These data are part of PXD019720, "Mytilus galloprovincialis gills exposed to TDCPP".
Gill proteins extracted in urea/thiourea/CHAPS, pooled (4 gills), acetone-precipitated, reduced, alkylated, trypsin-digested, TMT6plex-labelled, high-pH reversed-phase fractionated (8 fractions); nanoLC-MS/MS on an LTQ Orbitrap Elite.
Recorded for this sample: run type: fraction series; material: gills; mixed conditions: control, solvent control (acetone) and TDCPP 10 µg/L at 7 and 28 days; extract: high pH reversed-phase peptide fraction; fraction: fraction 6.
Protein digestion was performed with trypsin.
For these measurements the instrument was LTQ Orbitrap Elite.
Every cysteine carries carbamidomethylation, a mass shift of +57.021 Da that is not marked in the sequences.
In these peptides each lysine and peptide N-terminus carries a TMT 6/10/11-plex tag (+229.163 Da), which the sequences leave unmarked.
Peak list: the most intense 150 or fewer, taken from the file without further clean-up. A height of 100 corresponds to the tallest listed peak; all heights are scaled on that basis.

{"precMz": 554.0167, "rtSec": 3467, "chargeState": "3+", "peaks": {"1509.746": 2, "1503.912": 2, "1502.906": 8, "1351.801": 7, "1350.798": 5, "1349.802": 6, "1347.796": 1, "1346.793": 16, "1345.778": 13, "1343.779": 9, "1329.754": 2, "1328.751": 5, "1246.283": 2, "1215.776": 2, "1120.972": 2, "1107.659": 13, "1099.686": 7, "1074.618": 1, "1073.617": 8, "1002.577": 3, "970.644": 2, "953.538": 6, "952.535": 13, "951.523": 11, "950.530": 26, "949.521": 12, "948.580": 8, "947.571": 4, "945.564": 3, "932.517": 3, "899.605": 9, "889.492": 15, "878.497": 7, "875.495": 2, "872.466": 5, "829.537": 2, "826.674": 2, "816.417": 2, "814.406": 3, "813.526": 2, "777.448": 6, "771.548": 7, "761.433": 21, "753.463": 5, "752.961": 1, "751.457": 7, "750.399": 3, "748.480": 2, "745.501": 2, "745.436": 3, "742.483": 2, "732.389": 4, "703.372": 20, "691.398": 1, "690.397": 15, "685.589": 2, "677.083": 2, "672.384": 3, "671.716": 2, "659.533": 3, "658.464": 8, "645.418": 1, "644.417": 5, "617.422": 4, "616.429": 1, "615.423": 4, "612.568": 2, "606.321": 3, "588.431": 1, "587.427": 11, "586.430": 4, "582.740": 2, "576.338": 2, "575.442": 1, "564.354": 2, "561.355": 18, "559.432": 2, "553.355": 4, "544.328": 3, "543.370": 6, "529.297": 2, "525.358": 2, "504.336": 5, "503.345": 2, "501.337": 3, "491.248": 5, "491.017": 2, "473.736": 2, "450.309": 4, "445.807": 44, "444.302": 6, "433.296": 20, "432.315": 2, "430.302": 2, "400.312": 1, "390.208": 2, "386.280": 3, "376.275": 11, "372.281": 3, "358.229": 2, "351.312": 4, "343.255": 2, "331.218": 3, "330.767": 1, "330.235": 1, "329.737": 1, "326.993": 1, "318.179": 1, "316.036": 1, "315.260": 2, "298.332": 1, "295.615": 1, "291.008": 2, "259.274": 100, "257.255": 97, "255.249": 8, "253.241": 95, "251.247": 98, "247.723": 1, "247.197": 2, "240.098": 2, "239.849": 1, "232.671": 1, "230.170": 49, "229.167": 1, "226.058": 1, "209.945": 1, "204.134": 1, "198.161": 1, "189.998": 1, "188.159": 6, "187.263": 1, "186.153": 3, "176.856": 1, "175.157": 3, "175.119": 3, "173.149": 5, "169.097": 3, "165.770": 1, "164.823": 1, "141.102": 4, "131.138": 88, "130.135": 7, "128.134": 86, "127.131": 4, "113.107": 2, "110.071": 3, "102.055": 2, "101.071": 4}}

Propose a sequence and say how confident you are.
{"KALQAEQGK": "very high, 99%"}

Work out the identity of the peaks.
131.138 [reporter ion] | 128.134 [reporter ion] | 230.170 [tag ion] | 761.433 [y(5)] | 433.296 [y(2)] | 561.355 [y(3)] | 889.492 [y(6)] | 690.397 [y(4)] | 587.427 [b(1)] | 376.275 [y(1)] | 899.605 [b(4)] | 1073.617 [y(8)] | 658.464 [b(2)] | 130.135 [reporter ion] | 771.548 [b(3)] | 1099.686 [b(6)] | 872.466 [y(6)-NH3] | 127.131 [reporter ion] | 101.071 [imm(Q)] | 450.309 [b(4)²⁺] | 1002.577 [y(7)] | 544.328 [y(3)-NH3] | 386.280 [b(3)²⁺] | 672.384 [y(4)-H2O] | 970.644 [b(5)] | 102.055 [imm(E)] | 559.432 [a(1)] | 329.737 [b(2)²⁺] | 1074.618 [y(8) iso1] | 691.398 [y(4) iso1] | 588.431 [b(1) iso1]